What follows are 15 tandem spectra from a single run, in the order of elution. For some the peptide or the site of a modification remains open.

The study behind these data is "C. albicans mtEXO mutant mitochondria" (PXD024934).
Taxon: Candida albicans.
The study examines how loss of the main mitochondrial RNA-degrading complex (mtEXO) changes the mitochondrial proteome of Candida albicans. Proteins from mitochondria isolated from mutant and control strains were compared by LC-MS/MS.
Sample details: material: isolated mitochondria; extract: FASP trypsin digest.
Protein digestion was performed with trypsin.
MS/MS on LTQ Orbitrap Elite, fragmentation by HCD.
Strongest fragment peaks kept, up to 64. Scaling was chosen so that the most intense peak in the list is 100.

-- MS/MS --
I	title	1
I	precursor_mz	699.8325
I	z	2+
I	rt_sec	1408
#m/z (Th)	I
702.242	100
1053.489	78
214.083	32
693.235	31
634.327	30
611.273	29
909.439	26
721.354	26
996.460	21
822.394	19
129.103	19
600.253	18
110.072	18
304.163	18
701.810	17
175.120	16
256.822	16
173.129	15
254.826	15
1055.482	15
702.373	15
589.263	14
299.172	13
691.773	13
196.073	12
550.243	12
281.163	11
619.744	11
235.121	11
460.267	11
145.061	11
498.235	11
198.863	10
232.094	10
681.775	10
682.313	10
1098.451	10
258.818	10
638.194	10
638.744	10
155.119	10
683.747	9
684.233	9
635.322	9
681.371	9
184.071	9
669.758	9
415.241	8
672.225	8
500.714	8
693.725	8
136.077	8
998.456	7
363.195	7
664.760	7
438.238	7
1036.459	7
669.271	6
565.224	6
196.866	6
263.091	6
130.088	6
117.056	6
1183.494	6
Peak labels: 175.120 -> y1+ +R, 363.195 -> y3+ +ST, 634.327 -> y6+ +PSS, 721.354 -> y7+ +S, 822.394 -> y8+ +T, 909.439 -> y9+ +S, 996.460 -> y10+ +S, 1053.489 -> y11+ +G, 145.061 -> b2+ +GS, 232.094 -> b3+ +S, 1036.459 -> y11-NH3+, 214.083 -> b3-H2O+
Proposed peptide: GSSIGSSTSPSSSTR picked at isotope +1 (0.99)
Monoisotopic mass: 1396.6430 Da | Bond coverage: 10 of 14 | Observed mass: 1397.650 Da (M+1 peak)

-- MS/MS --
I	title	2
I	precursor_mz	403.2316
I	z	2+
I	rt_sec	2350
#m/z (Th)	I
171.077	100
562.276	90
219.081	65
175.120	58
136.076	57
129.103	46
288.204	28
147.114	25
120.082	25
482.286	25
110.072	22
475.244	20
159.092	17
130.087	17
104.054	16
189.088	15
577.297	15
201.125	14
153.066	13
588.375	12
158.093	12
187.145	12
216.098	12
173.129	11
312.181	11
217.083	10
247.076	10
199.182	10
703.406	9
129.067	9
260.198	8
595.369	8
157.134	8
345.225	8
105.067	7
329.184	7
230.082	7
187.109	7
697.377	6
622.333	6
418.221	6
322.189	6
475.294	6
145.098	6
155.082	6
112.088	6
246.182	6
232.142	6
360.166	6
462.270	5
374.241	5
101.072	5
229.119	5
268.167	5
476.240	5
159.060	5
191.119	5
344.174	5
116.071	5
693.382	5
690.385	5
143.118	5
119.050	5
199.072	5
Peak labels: 147.114 -> y1+ +K, 260.198 -> y2+ +L, 374.241 -> y3+ +N, 475.294 -> y4+ +T, 588.375 -> y5+ +L, 703.406 -> y6+ +D, 217.083 -> b2+ +TD, 129.103 -> y1-H2O+, 130.087 -> y1-NH3+, 199.072 -> b2-H2O+, 189.088 -> a2+
Proposed peptide: TDLTNLK picked at isotope +1 (0.90)
Monoisotopic mass: 803.4389 Da | Bond coverage: 6 of 6 | Observed mass: 804.449 Da (M+1 peak)

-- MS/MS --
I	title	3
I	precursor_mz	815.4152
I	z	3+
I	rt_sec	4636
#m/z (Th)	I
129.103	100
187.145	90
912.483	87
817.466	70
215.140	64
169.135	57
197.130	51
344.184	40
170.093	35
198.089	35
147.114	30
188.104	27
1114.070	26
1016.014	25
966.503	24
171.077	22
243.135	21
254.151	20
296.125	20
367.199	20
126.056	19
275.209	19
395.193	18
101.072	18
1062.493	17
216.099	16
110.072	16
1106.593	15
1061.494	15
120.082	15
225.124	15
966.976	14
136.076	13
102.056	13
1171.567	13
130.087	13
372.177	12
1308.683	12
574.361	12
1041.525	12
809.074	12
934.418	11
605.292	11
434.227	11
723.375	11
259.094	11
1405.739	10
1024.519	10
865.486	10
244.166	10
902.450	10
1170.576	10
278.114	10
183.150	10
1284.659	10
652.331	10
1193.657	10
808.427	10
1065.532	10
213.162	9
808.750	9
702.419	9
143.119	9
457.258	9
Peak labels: 147.114 -> y1+ +K, 275.209 -> y2+ +K, 574.361 -> y5+ +GEI, 702.419 -> y6+ +Q, 865.486 -> y7+ +Y, 1193.657 -> y10+ +NLT, 1308.683 -> y11+ +D, 723.375 -> y12++ +H, 1016.014 -> y17++, 1065.532 -> y18++ +V, 1114.070 -> y19++ +P, 216.099 -> b2+ +QS, 129.103 -> y1-H2O+, 130.087 -> y1-NH3+, 198.089 -> b2-H2O+, 296.125 -> b3-NH3+, 395.193 -> b4-NH3+, 101.072 -> a1+, 188.104 -> a2+, 808.750 -> precursor-H2O+++, 809.074 -> precursor-NH3+++, 102.056 -> immonium E, 110.072 -> immonium H, 136.076 -> immonium Y
Proposed peptide: QSPVVEDIEHDNLTYQGEIKK picked at isotope +2 (0.99)
Monoisotopic mass: 2441.2074 Da | Bond coverage: 11 of 20 | Observed mass: 2443.224 Da (M+2 peak)

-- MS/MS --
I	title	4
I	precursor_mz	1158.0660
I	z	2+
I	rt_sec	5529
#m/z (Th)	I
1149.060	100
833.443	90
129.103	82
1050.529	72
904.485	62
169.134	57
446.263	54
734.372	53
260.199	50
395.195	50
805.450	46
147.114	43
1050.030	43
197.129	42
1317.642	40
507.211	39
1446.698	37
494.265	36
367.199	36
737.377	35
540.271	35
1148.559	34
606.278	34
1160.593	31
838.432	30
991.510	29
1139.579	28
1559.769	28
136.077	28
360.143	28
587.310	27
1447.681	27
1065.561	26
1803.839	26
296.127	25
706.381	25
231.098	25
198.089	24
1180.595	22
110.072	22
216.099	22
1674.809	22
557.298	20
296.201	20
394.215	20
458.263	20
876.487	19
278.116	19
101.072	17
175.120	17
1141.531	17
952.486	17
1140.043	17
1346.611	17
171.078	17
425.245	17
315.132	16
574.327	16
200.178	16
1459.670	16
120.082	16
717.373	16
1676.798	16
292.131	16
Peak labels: 147.114 -> y1+ +K, 260.199 -> y2+ +I, 446.263 -> y4+ +GE, 574.327 -> y5+ +Q, 737.377 -> y6+ +Y, 838.432 -> y7+ +T, 1065.561 -> y9+ +NL, 1180.595 -> y10+ +D, 1317.642 -> y11+ +H, 1446.698 -> y12+ +E, 1559.769 -> y13+ +I, 1674.809 -> y14+ +D, 1803.839 -> y15+ +E, 1050.030 -> y18++ +PVV, 216.099 -> b2+ +QS, 129.103 -> y1-H2O+, 557.298 -> y5-NH3+, 198.089 -> b2-H2O+, 296.127 -> b3-NH3+, 394.215 -> b4-H2O+, 395.195 -> b4-NH3+, 494.265 -> b5-NH3+, 1346.611 -> b12-NH3+, 1459.670 -> b13-NH3+, 101.072 -> a1+, 1148.559 -> precursor-H2O++, 1149.060 -> precursor-NH3++, 169.134 -> int(PV-CO), 197.129 -> int(PV), 292.131 -> int(YQ), 296.201 -> int(PVV), 315.132 -> int(QGE), 425.245 -> int(PVVE), 540.271 -> int(PVVED), 110.072 -> immonium H, 136.077 -> immonium Y, 1050.529 -> y18++ iso1
Proposed peptide: QSPVVEDIEHDNLTYQGEIK picked at isotope +1 (0.99)
Monoisotopic mass: 2313.1125 Da | Bond coverage: 14 of 19 | Observed mass: 2314.117 Da (M+1 peak)

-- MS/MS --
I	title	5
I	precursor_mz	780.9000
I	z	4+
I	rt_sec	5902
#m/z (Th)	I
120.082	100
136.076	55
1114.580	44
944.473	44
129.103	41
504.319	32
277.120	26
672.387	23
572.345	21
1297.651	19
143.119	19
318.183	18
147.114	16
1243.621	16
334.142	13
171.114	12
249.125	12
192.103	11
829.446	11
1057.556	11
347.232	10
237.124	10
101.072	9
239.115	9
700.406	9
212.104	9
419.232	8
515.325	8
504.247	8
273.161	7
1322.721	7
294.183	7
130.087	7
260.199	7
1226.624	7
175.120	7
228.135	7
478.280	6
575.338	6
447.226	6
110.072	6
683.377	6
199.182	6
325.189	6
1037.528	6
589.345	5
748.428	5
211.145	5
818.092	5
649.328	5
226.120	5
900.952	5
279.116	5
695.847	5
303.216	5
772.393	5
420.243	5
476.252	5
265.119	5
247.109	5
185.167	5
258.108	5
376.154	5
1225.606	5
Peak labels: 175.120 -> y1+ +R, 1037.528 -> y8+, 1297.651 -> y10+ +PY, 649.328 -> y10++, 900.952 -> y14++, 265.119 -> b2+ +YT, 247.109 -> b2-H2O+, 376.154 -> b3-H2O+, 237.124 -> a2+, 325.189 -> int(PNL), 476.252 -> int(KPYS), 504.247 -> int(PDYK), 101.072 -> immonium Q, 120.082 -> immonium F, 136.076 -> immonium Y
Proposed peptide: YTEQFPNLKPTPDYKPYSEQELYIR picked at isotope +1 (0.50); or YTEQFPN[+0.9840]LKPTPDYKPYSEQELYIR (0.10); or none of these (0.40)
The extra dalton could be deamidation or an isotope peak.
Observed mass: 3119.571 Da (M+1 peak)

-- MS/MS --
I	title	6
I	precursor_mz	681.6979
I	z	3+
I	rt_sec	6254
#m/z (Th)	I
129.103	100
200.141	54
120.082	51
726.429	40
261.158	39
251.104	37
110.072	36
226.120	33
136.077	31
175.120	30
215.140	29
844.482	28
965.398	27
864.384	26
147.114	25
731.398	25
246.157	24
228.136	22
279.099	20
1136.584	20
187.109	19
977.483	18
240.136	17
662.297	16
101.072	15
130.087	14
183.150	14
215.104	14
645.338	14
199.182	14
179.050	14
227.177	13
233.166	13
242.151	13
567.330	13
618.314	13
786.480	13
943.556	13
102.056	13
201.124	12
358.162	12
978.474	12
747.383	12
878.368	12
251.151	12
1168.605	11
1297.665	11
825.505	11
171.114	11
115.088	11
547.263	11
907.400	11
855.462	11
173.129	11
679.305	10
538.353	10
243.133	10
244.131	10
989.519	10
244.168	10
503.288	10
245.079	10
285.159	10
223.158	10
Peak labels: 175.120 -> y1+ +R, 538.353 -> y4+ +HLI, 726.429 -> y6+ +ST, 825.505 -> y7+ +V, 1168.605 -> y10+ +DNN, 1297.665 -> y11+ +E, 171.114 -> b2+ +LG, 285.159 -> b3+ +N, 989.519 -> b9+, 358.162 -> int(LED), 503.288 -> int(FLLE), 102.056 -> immonium E, 110.072 -> immonium H, 120.082 -> immonium F
Proposed peptide: LGNSFLLEDNNVSTHLIR picked at isotope +1 (0.90)
Monoisotopic mass: 2041.0593 Da | Bond coverage: 9 of 17 | Observed mass: 2042.072 Da (M+1 peak)

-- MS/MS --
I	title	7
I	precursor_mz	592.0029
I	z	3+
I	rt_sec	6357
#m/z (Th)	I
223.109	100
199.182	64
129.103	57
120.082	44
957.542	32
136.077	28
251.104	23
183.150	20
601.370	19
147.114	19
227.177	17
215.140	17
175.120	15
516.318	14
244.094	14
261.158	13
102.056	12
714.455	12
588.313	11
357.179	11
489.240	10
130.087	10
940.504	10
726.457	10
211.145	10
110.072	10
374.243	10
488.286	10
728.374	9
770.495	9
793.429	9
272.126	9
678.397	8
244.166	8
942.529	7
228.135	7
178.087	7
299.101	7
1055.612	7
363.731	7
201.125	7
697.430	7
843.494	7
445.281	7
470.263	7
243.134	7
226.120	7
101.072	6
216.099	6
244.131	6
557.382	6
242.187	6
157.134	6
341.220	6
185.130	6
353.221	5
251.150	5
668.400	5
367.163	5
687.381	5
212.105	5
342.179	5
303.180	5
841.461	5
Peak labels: 147.114 -> y1+ +K, 261.158 -> y2+ +N, 374.243 -> y3+ +L, 445.281 -> y4+ +A, 516.318 -> y5+ +A, 726.457 -> y7+ +PL, 363.731 -> y7++, 942.529 -> y9+ +DT, 1055.612 -> y10+ +L, 697.430 -> y13++ +PIK, 251.104 -> b2+ +SY, 129.103 -> y1-H2O+, 130.087 -> y1-NH3+, 244.131 -> y2-NH3+, 223.109 -> a2+, 353.221 -> int(PLAA), 668.400 -> int(PIKLDT), 102.056 -> immonium E, 136.077 -> immonium Y
Proposed peptide: SYEPIKLDTPLAALNK picked at isotope +1 (0.99)
Monoisotopic mass: 1771.9720 Da | Bond coverage: 10 of 15 | Observed mass: 1772.987 Da (M+1 peak)

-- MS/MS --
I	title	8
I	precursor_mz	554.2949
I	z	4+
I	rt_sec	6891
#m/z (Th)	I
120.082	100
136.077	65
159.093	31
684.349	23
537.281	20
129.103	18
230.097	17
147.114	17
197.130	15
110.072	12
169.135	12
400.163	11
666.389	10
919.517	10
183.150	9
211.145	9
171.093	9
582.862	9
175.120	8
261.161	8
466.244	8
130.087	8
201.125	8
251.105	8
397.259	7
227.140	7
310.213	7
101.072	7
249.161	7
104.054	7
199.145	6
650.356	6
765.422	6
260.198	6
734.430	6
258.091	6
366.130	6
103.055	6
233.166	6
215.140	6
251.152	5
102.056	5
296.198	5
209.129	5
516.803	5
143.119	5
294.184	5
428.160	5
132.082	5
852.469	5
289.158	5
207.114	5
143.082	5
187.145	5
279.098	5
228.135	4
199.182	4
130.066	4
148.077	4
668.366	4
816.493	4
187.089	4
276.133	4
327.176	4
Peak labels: 147.114 -> y1+ +K, 260.198 -> y2+ +L, 397.259 -> y3+ +H, 734.430 -> y6+ +SHI, 919.517 -> y8+ +NA, 516.803 -> y9++ +I, 211.145 -> b2+ +LP, 310.213 -> b3+ +V, 668.366 -> b7+, 129.103 -> y1-H2O+, 130.087 -> y1-NH3+, 650.356 -> b7-H2O+, 183.150 -> a2+, 169.135 -> int(PV-CO), 197.130 -> int(PV), 199.145 -> int(VV), 228.135 -> int(IN), 251.105 -> int(DY-CO), 251.152 -> int(HI), 279.098 -> int(DY), 296.198 -> int(PVV), 366.130 -> int(SDY), 110.072 -> immonium H, 120.082 -> immonium F, 136.077 -> immonium Y
Proposed peptide: LPVVDGSFSDYINASHIHLK picked at isotope +2 (0.90)
Monoisotopic mass: 2211.1324 Da | Bond coverage: 9 of 19 | Observed mass: 2213.150 Da (M+2 peak)

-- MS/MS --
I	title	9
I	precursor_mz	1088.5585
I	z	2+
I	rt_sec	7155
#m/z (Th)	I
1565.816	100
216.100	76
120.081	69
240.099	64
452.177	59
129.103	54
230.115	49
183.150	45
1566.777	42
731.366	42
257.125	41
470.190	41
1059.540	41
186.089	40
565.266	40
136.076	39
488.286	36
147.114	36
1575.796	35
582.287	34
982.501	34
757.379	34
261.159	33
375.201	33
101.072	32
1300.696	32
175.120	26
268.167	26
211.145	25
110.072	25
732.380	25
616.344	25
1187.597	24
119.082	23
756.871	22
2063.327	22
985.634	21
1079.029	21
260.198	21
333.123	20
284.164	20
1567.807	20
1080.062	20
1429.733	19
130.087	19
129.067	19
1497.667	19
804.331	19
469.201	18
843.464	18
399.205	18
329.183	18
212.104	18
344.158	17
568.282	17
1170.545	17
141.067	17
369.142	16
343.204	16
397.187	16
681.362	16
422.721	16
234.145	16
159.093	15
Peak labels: 147.114 -> y1+ +K, 261.159 -> y2+ +N, 375.201 -> y3+ +N, 488.286 -> y4+ +L, 616.344 -> y5+ +Q, 731.366 -> y6+ +D, 1059.540 -> y9+ +SQI, 1187.597 -> y10+ +Q, 1300.696 -> y11+ +L, 1575.796 -> y13+ +FQ, 257.125 -> b2+ +QQ, 129.103 -> y1-H2O+, 130.087 -> y1-NH3+, 240.099 -> b2-NH3+, 369.142 -> b3-NH3+, 469.201 -> b4-H2O+, 470.190 -> b4-NH3+, 582.287 -> b5-H2O+, 101.072 -> a1+, 329.183 -> int(LQS), 344.158 -> int(QSQ), 120.081 -> immonium F
Proposed peptide: QQETLFQLQSQIDQLNNK picked at isotope +1 (0.90); or QQETLFQ[+0.9840]LQSQIDQLNNK (0.10)
The extra dalton could be deamidation or an isotope peak.
Monoisotopic mass: 2174.0968 Da | Bond coverage: 11 of 17 | Observed mass: 2175.102 Da (M+1 peak)

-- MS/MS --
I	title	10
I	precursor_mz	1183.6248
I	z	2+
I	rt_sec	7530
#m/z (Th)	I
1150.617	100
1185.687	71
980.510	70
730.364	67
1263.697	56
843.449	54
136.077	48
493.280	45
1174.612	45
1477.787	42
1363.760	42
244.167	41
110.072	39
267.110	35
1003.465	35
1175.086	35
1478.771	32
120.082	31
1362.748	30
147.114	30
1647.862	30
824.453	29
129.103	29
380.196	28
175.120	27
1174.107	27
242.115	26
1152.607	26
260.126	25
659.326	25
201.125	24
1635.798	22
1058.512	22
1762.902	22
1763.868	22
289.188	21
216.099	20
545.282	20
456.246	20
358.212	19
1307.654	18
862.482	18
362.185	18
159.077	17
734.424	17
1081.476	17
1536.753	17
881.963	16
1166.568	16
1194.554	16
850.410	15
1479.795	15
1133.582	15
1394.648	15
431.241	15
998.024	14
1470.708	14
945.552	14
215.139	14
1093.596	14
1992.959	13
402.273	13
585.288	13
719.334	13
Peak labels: 175.120 -> y1+ +R, 431.241 -> y4+ +AQG, 545.282 -> y5+ +N, 659.326 -> y6+ +N, 730.364 -> y7+ +A, 843.449 -> y8+ +L, 980.510 -> y9+ +H, 1093.596 -> y10+ +L, 1150.617 -> y11+ +G, 1263.697 -> y12+ +L, 1477.787 -> y14+ +DV, 824.453 -> y16++ +GL, 881.963 -> y17++ +D, 159.077 -> b2+ +TG, 260.126 -> b3+ +T, 1003.465 -> b10+, 1133.582 -> y11-NH3+, 242.115 -> b3-H2O+, 456.246 -> b5-H2O+, 585.288 -> b6-H2O+, 1174.107 -> precursor-H2O++, 1174.612 -> precursor-NH3++, 215.139 -> int(TL), 110.072 -> immonium H
Proposed peptide: TGTLTEDGLDVLGLHLANNAQGR picked at isotope +1 (0.90)
Monoisotopic mass: 2364.2034 Da | Bond coverage: 16 of 22 | Observed mass: 2365.235 Da (M+1 peak)

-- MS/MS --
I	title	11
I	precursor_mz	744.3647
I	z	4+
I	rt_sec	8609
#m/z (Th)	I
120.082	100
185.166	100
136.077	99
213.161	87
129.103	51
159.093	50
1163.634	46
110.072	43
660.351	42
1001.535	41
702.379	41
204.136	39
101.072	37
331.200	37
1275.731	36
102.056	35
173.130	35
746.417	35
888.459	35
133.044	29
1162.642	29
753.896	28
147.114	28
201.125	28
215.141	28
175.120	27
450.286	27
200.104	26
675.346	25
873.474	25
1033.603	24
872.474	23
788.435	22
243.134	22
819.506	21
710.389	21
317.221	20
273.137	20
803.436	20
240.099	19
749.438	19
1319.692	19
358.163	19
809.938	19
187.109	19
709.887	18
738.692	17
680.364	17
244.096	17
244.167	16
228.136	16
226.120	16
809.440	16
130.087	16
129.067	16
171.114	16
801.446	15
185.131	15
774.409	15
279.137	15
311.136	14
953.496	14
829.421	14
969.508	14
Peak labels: 147.114 -> y1+ +K, 450.286 -> y3+ +FR, 702.379 -> y5+ +HD, 801.446 -> y6+ +V, 872.474 -> y7+ +A, 1319.692 -> y11+, 660.351 -> y11++, 709.887 -> y12++ +V, 809.440 -> y14++ +AQ, 873.474 -> y15++ +Q, 129.103 -> y1-H2O+, 130.087 -> y1-NH3+, 273.137 -> a2+, 101.072 -> immonium Q, 102.056 -> immonium E, 110.072 -> immonium H, 120.082 -> immonium F, 136.077 -> immonium Y, 159.093 -> immonium W, 710.389 -> y12++ iso1, 809.938 -> y14++ iso1
Proposed peptide: NWGNDVDQGLEQAQVGVYQAVHDFRK picked at isotope +1 (0.75); or NWGN[+0.9840]DVDQGLEQAQVGVYQAVHDFRK (0.05); or N[+0.9840]WGNDVDQGLEQAQVGVYQAVHDFRK (0.05); or none of these (0.15)
The extra dalton could be deamidation or an isotope peak.
Observed mass: 2973.430 Da (M+1 peak)

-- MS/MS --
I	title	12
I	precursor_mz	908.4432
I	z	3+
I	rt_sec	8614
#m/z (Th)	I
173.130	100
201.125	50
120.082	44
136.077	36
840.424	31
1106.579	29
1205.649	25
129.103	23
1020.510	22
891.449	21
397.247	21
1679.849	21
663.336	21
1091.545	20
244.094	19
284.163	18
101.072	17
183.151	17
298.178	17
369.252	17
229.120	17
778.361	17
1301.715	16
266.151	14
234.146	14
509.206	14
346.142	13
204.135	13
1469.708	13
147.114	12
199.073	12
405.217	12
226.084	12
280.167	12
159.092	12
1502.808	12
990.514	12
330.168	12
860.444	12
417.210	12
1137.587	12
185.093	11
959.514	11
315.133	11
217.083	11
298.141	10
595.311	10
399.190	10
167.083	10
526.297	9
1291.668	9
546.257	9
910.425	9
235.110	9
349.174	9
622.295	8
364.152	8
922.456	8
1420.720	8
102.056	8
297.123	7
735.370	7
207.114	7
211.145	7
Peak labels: 147.114 -> y1+ +K, 234.146 -> y2+ +S, 349.174 -> y3+ +D, 778.361 -> y7+, 891.449 -> y8+ +I, 990.514 -> y9+ +V, 1137.587 -> y10+ +F, 1469.708 -> y13+ +SNM, 1679.849 -> y15+ +PI, 840.424 -> y15++, 201.125 -> b2+ +TV, 330.168 -> b3+ +E, 663.336 -> b6+ +SFV, 129.103 -> y1-H2O+, 399.190 -> b4-H2O+, 546.257 -> b5-H2O+, 173.130 -> a2+, 183.151 -> int(PI-CO), 199.073 -> int(ES-H2O), 207.114 -> int(SF-CO), 211.145 -> int(PI), 217.083 -> int(ES), 229.120 -> int(VE), 235.110 -> int(SF), 280.167 -> int(PIS-H2O), 298.178 -> int(PIS), 346.142 -> int(ESF-H2O), 364.152 -> int(ESF), 102.056 -> immonium E, 120.082 -> immonium F, 136.077 -> immonium Y
Proposed peptide: TVESFVESYPISNMFVIDGEKDSK picked at isotope +2 (0.99)
Monoisotopic mass: 2720.2891 Da | Bond coverage: 12 of 23 | Observed mass: 2722.308 Da (M+2 peak)

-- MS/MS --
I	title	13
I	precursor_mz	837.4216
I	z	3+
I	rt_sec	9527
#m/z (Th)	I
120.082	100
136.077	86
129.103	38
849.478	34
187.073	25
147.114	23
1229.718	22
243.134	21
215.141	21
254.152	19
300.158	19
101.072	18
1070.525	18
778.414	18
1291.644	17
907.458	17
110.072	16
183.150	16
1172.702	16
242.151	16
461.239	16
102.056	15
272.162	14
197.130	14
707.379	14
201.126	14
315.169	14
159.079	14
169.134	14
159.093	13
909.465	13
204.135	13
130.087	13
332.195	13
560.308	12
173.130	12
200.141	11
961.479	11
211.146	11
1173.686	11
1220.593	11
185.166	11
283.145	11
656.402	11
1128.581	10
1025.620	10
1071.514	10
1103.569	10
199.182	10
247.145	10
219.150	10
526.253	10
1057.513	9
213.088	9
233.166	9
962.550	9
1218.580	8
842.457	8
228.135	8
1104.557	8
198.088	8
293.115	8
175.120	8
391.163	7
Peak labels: 147.114 -> y1+ +K, 204.135 -> y2+ +G, 332.195 -> y3+ +Q, 461.239 -> y4+ +E, 560.308 -> y5+ +V, 707.379 -> y6+ +F, 778.414 -> y7+ +A, 907.458 -> y8+ +E, 1070.525 -> y9+ +Y, 656.402 -> b6+, 129.103 -> y1-H2O+, 130.087 -> y1-NH3+, 315.169 -> y3-NH3+, 101.072 -> immonium Q, 102.056 -> immonium E, 120.082 -> immonium F, 136.077 -> immonium Y
Proposed peptide: KIDSLVGESAQYFYEAFVEQGK picked at isotope +2 (0.99)
Monoisotopic mass: 2507.2220 Da | Bond coverage: 10 of 21 | Observed mass: 2509.243 Da (M+2 peak)

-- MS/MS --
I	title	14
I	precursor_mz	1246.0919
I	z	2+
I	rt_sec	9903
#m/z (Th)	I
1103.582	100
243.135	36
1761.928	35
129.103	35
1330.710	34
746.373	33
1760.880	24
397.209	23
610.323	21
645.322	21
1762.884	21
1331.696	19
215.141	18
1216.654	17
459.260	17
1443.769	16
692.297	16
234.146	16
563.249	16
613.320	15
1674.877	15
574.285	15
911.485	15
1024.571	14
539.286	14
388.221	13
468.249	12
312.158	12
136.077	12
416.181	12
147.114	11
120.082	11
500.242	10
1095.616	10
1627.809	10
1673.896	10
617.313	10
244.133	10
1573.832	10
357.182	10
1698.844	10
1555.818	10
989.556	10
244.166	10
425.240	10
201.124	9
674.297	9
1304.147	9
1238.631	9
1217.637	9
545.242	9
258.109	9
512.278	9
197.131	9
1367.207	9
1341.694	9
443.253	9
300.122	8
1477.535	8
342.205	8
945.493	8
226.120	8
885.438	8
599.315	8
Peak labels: 147.114 -> y1+ +K, 234.146 -> y2+ +S, 397.209 -> y3+ +Y, 468.249 -> y4+ +A, 539.286 -> y5+ +A, 610.323 -> y6+ +A, 911.485 -> y9+ +STI, 1024.571 -> y10+ +L, 1095.616 -> y11+ +A, 416.181 -> b4+, 563.249 -> b5+ +F, 692.297 -> b6+ +E, 129.103 -> y1-H2O+, 545.242 -> b5-H2O+, 120.082 -> immonium F, 136.077 -> immonium Y
Proposed peptide: N[+0.9840]GDKFETATWDEALSTIAAAYSK picked at isotope +1 (0.90)
Monoisotopic mass: 2489.1598 Da | Bond coverage: 12 of 22 | Observed mass: 2490.169 Da (M+1 peak)

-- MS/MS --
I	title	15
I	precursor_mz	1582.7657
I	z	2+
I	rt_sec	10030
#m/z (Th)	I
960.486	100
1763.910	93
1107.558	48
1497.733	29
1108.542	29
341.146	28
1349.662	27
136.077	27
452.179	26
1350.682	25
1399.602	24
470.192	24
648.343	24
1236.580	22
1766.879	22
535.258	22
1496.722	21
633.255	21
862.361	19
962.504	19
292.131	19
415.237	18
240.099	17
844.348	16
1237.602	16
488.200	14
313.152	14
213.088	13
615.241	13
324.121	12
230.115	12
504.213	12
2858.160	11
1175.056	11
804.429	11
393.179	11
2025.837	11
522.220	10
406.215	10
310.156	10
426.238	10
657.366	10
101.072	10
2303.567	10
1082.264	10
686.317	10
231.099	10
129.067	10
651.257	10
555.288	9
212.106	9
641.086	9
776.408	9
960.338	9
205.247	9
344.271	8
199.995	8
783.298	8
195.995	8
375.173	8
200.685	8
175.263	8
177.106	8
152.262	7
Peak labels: 406.215 -> y3+ +MQK, 535.258 -> y4+ +E, 648.343 -> y5+ +L, 776.408 -> y6+ +Q, 960.486 -> y8+ +PS, 1107.558 -> y9+ +F, 1236.580 -> y10+ +E, 1349.662 -> y11+ +I, 1496.722 -> y12+ +F, 1763.910 -> y15+ +PAV, 488.200 -> b4+, 651.257 -> b5+ +Y, 1399.602 -> b11+, 240.099 -> b2-H2O+, 341.146 -> b3-H2O+, 470.192 -> b4-H2O+, 633.255 -> b5-H2O+, 862.361 -> b7-H2O+, 230.115 -> a2+, 213.088 -> int(TE-H2O), 231.099 -> int(TE), 292.131 -> int(YQ), 313.152 -> int(PSQ), 393.179 -> int(YQT), 415.237 -> int(PAVF), 426.238 -> int(PSQL), 522.220 -> int(QTEY), 657.366 -> int(PAVFIE), 686.317 -> int(PSQLEM), 101.072 -> immonium Q, 136.077 -> immonium Y, 1497.733 -> y12+ iso1
Proposed peptide: EQTEYQTYDQLPAVFIEFPSQLEMQK picked at isotope +2 (0.90)
Monoisotopic mass: 3161.4903 Da | Bond coverage: 12 of 25 | Observed mass: 3163.517 Da (M+2 peak)